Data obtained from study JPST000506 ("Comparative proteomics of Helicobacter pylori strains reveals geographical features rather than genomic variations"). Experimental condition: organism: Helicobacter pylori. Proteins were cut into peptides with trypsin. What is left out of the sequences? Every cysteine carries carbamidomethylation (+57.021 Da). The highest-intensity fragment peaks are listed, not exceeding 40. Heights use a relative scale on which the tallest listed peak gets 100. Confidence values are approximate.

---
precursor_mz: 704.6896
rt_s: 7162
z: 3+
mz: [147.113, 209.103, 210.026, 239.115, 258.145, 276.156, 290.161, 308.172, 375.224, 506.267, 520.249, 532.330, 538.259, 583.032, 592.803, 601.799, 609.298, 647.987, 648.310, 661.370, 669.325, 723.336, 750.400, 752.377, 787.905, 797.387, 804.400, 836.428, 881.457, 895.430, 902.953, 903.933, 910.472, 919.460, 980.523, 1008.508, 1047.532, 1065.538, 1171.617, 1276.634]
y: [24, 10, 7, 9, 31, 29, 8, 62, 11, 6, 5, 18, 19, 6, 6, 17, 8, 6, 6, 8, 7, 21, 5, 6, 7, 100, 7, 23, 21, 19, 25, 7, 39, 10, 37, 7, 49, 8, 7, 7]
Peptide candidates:
  VAHTEAGGITQHIGAYMVEK: very strong
Modifications: none; Monoisotopic mass: 2111.0470 Da; Error: -0.0 ppm; Share of listed intensity explained: 79%; Bond coverage: 14 of 19; Species: Helicobacter pylori; Precursor neutral mass: 2111.047 Da; Residues whose order the peaks leave open: V1-A2, T4-E5, T10-Q11, G14-A15
Assigned peaks: 147.113 y1 | 276.156 y2 | 375.224 y3 | 506.267 y4 | 669.325 y5 | 797.387 y7 | 910.472 y8 | 1047.532 y9 | 1276.634 y11 | 752.377 y14++ | 787.905 y15++ | 902.953 y17++ | 647.987 y18+++ | 308.172 b3 | 538.259 b5 | 609.298 b6 | 723.336 b8 | 836.428 b9 | 1065.538 b11 | 601.799 b12++ | 258.145 y2-H2O | 290.161 b3-H2O | 520.249 b5-H2O | 648.310 b7-H2O | 919.460 b10-H2O | 592.803 b12-H2O++ | 209.103 int(AH) | 239.115 int(HT)